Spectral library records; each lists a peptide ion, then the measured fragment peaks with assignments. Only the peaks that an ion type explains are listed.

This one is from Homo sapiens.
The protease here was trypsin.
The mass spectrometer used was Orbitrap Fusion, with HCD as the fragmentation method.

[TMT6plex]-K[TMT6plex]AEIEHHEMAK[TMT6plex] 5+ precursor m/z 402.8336
230.17 50 cleaved tag
239.11 6 EH-CO internal
249.10 7 EH-H2O internal
267.11 8 EH internal
294.22 6 b1++
329.74 20 b2++
376.27 100 y1+
394.26 52 b3++
422.73 8 y5++
435.26 21 b7+++
447.31 61 y2+
450.80 9 b4++
478.27 34 b8+++
515.32 67 b5++
574.84 12 b6-H2O++
575.33 7 b6-NH3++
578.35 11 y3+
583.85 100 b6++
707.39 7 y4+
Conf.: 0.99

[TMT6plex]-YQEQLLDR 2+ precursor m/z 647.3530
136.07 2 imm(Y)
158.09 11 y1-NH3+
175.12 100 y1+
229.12 2 LD internal
230.17 47 cleaved tag
240.10 2 QE-H2O internal
258.11 7 QE internal
273.12 12 y2-NH3+
290.14 6 y2+
365.24 11 a1+
371.19 2 EQL internal
386.20 3 y3-NH3+
393.23 17 b1+
403.23 5 y3+
493.29 4 a2+
516.31 4 y4+
521.29 19 b2+
622.34 7 a3+
626.36 2 y5-H2O+
627.34 4 y5-NH3+
638.84 4 parent-NH3++
644.37 10 y5+
650.33 26 b3+
750.39 9 a4+
761.37 2 b4-NH3+
773.41 7 y6+
778.39 45 b4+
863.48 7 a5+
874.45 2 b5-NH3+
891.47 22 b5+
901.47 13 y7+
1004.56 4 b6+
1119.58 18 b7+
Conf.: 0.99

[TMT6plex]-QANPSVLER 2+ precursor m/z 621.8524
158.09 14 y1-NH3+
167.08 8 PS-H2O internal
175.12 100 y1+
185.09 6 PS internal
215.14 5 LE-CO internal
230.17 85 cleaved tag
243.13 7 LE internal
266.15 5 PSV-H2O internal
284.16 7 PSV internal
287.13 8 y2-NH3+
304.16 5 y2+
330.23 22 a1+
358.23 38 b1+
400.22 10 y3-NH3+
401.27 5 a2+
417.25 5 y3+
429.26 24 b2+
515.31 10 a3+
526.28 6 b3-NH3+
543.31 61 b3+
612.84 6 parent-H2O++
613.34 16 parent-NH3++
683.37 9 y6-NH3+
700.40 29 y6+
709.38 15 b5-H2O+
727.39 27 b5+
797.41 7 y7-NH3+
798.46 13 a6+
808.44 7 b6-H2O+
814.44 14 y7+
826.46 25 b6+
885.48 36 y8+
939.54 10 b7+
Conf.: 0.99